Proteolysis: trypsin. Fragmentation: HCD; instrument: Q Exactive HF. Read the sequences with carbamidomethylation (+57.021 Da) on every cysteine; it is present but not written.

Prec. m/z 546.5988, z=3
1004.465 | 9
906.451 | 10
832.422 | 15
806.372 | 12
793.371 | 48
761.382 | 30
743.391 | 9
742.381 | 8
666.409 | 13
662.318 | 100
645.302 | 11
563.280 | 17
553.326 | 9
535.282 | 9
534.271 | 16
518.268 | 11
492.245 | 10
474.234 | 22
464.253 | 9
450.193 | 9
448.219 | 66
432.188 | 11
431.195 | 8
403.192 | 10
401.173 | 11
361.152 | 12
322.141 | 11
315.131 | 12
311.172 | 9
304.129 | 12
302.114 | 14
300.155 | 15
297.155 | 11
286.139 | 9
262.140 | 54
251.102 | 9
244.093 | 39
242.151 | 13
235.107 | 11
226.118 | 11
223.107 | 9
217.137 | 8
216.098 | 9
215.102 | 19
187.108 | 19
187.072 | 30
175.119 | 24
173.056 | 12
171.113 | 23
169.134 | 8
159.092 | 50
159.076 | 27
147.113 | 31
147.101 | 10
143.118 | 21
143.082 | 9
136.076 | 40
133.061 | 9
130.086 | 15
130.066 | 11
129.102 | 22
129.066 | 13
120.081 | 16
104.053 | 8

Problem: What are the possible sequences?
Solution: LGASYAAGDAVDVWDK
Est. probability: 99%
Other possibilities: -

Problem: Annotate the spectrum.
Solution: int GA 129.07; y1-H2O 129.10; y1-NH3 130.09; Imm-Y 136.08; int AA 143.08; a2 143.12; y1 147.11; int AS 159.08; Imm-W 159.09; b2 171.11; int GD 173.06; int VD-CO 187.11; int VD 215.10; y3-NH3 2+ 216.10; int SY-CO 223.11; int YA 235.11; b3 242.15; int AGD 244.09; int SY 251.10; y2 262.14; int DAV 286.14; int WD 302.11; int ASY-H2O 304.13; b4-H2O 311.17; int AAGD 315.13; int ASY 322.14; y3-NH3 431.20; y3 448.22; a5 464.25; y8 2+ 474.23; b5 492.25; b6 563.28; y5 662.32; y6 761.38; b9 806.37; y7 832.42; y9 1004.47
Another precursor seems to contribute: DAIMQMLDR [z=2] - y1 175.12; b2 187.07; b3 300.16; y4 534.27; y6 793.37; y7 906.45